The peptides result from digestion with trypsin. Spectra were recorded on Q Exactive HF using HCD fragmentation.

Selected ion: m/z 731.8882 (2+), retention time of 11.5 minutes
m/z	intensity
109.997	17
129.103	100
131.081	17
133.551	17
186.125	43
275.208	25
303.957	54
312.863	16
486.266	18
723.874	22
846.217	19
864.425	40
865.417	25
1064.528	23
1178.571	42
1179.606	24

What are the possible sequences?
GKVNSITVDNC[Carbamidomethyl]KK [99%]

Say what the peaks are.
- y1-H2O, 129.10
- b2, 186.13
- y2, 275.21
- b5, 486.27
- y7, 864.43
- y9, 1064.53
- y10, 1178.57

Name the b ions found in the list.
b2 and b5.

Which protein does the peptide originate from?
Adenylyl cyclase-associated protein 2 (Cap2, Q9CYT6), residues 367 to 379.

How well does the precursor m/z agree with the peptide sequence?
The calculated m/z is 731.8878, so the error is +0.6 ppm.